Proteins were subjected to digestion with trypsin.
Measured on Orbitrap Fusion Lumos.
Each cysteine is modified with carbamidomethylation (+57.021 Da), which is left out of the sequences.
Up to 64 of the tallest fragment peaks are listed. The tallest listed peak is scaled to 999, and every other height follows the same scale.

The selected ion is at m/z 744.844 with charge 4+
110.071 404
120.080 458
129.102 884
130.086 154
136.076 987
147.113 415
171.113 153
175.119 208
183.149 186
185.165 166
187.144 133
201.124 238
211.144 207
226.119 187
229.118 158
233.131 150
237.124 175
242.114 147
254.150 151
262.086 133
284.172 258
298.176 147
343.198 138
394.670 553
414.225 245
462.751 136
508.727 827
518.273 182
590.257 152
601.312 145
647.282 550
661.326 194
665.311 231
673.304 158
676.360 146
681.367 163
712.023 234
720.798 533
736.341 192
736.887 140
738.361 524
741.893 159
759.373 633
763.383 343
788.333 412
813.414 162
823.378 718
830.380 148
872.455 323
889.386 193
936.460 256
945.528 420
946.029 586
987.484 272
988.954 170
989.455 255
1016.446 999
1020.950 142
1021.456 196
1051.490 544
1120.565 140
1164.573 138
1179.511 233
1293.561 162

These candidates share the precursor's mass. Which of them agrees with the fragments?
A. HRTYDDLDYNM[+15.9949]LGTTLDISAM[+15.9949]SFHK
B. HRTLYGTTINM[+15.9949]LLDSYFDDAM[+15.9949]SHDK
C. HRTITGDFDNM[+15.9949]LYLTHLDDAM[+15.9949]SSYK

A, which is HRTYDDLDYNM[+15.9949]LGTTLDISAM[+15.9949]SFHK. The number of matched b and y ions is 20 for A, 1 for B and 1 for C.

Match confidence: near certain
Labelled peaks: H immonium at 110.071, F immonium at 120.080, y1-H2O at 129.102, y1-NH3 at 130.086, Y immonium at 136.076, y1 at 147.113, internal-LG at 171.113, internal-IS at 201.124, internal-DL at 229.118, internal-NM[+15.9949] at 262.086, y2 at 284.172, b6++ at 394.670, b8++ at 508.727, y4 at 518.273, b9++ at 590.257, y5-CH4SO at 601.312, b10++ at 647.282, y5 at 665.311, b5 at 673.304, b11++ at 720.798, y6 at 736.341, b6 at 788.333, y7 at 823.378, y8 at 936.460, b8 at 1016.446, b17++ at 1020.950, b17++ isotope at 1021.456, y9 at 1051.490, y10 at 1164.573, b9 at 1179.511, b10 at 1293.561